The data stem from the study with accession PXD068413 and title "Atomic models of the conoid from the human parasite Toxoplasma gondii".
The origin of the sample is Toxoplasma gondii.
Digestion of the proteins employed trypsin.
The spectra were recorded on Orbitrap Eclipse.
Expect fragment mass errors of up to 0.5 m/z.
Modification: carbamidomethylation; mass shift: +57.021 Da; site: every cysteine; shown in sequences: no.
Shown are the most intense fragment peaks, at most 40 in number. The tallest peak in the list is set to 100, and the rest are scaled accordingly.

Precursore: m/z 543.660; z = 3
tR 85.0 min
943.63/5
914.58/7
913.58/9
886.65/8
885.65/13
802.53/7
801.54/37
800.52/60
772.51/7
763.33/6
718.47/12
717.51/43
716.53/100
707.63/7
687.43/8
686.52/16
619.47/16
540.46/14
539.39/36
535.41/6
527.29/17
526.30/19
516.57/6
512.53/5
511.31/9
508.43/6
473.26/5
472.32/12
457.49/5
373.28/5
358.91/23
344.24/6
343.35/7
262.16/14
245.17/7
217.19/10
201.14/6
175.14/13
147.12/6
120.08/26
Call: RVSPVFNIPFVVVR
Confidence: very high, 99%
Close rivals: none
PTMs: none; Explained intensity: 70%; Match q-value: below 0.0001; Taxon: Toxoplasma gondii
Annotation: 120.08 is immonium F, 175.14 is y1, 343.35 is b3, 358.91 is y6++, 373.28 is y3, 457.49 is b8++, 472.32 is y4 or y8++, 511.31 is a5, 539.39 is b5, 540.46 is b5 iso1, 619.47 is y5, 686.52 is b6, 716.53 is y6, 717.51 is y6 iso1, 800.52 is b7, 801.54 is b7 iso1, 913.58 is b8, 943.63 is y8